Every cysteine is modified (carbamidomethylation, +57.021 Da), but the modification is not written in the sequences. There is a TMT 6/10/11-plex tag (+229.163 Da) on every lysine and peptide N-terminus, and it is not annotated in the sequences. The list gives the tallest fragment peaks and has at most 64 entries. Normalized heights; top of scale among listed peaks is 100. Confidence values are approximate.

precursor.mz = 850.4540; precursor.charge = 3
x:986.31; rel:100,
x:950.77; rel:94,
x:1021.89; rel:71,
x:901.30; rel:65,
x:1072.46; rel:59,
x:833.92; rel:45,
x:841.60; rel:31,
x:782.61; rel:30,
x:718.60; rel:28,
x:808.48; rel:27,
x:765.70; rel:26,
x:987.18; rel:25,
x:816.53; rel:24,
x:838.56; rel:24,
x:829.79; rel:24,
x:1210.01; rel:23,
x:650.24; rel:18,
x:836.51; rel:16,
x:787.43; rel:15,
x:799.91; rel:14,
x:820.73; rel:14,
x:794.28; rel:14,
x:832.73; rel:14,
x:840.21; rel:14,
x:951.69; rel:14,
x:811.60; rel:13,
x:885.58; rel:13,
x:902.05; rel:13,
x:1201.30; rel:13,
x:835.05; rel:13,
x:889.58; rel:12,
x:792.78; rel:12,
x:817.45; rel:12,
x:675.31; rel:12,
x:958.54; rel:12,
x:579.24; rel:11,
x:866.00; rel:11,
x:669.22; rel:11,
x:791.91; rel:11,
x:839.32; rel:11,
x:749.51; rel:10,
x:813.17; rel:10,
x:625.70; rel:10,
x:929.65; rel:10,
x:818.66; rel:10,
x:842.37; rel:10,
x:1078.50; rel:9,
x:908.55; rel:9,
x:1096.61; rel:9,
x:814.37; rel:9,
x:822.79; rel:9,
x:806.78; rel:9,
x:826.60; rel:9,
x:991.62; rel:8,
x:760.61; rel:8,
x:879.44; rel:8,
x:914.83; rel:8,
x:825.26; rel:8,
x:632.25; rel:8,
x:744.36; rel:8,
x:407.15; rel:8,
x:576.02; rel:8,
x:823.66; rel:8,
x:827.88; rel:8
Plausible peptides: {"AQFVPLPVSVSVEFAVAATDCI": 0.90}
Modifications: only the fixed ones | Precursor mass error: -1.9 ppm | Matched intensity: 41% | Bond coverage: 9 of 21 | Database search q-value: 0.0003 | Protein match: Alpha-2-HS-glycoprotein (AHSG, P12763) | Position in protein: 188-209 | Organism: Bos taurus | Neutral mass: 2548.340 Da | Cleavage: one end was not made by the enzyme | Order taken from the database: A1-V4, P5-L6, P7-V12, F14-A15, D20-I22
Annotation:
- y3, 407.15
- y5, 579.24
- y6-18, 632.25
- y6, 650.24
- b4, 675.31
- y7, 749.51
- b13^2+, 791.91
- b6, 885.58
- b15^2+, 901.30
- b16^2+, 950.77
- b17^2+, 986.31
- b18^2+, 1021.89
- b19^2+, 1072.46
- y10-18, 1078.50
- y10, 1096.61

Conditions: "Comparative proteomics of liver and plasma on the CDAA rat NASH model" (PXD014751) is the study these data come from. Source species: Rattus norvegicus. The sample: strain: Han Wistar (RjHan:WI); time: 12 weeks on diet; diet: CDAA and CSAA animals mixed in one TMT plex. Enzyme used for proteolysis: trypsin. The mass spectrometer used was Orbitrap Fusion Lumos, with CID as the fragmentation method. Fragment m/z values are accurate only to about 0.5.